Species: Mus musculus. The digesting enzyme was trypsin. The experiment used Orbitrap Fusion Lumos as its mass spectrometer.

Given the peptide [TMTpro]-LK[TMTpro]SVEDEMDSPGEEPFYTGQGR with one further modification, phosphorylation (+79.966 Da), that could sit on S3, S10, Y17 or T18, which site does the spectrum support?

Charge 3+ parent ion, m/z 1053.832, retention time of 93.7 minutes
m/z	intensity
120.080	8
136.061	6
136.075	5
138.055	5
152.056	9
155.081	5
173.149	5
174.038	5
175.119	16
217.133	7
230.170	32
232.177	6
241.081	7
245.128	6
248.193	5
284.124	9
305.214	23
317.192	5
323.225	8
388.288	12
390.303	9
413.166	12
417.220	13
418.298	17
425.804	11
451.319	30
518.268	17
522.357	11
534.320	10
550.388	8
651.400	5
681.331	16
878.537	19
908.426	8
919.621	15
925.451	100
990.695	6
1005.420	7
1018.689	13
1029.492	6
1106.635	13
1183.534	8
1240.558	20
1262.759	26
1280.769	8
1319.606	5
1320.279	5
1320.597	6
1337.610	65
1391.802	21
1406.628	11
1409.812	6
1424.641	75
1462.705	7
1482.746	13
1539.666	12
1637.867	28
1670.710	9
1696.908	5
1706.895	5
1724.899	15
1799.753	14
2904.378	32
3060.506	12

Site: S3. Peptide: [TMTpro]-LK[TMTpro]S[Phospho]VEDEMDSPGEEPFYTGQGR. Compatible with y13 at 1424.641, y14 at 1539.666 and y16 at 1799.753: S3. Not compatible: S10. It is S3, and not Y17, that fits y8 at 925.451, y12 at 1337.610 and y13 at 1424.641. Putting the modification on S3 matches y8 at 925.451, y12 at 1337.610 and y13 at 1424.641; putting it on T18 does not.

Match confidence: almost certain, 99%
Peak annotations:
120.080: F immonium
136.075: Y immonium
155.081: internal PG
175.119: y1
217.133: internal PF-CO
245.128: internal PF
284.124: internal PGE
305.214: cleaved tag
390.303: a1
413.166: internal PGEE
417.220: y4
418.298: b1
425.804: b2^2
518.268: y5
681.331: y6
908.426: y8-NH3
919.621: b3-H3PO4
925.451: y8
1018.689: b4-H3PO4
1183.534: y10
1240.558: y11
1262.759: b6-H3PO4
1319.606: y12-H2O
1337.610: y12
1391.802: b7-H3PO4
1406.628: y13-H2O
1424.641: y13
1539.666: y14
1637.867: b9-H3PO4
1670.710: y15
1724.899: b10-H3PO4
1799.753: y16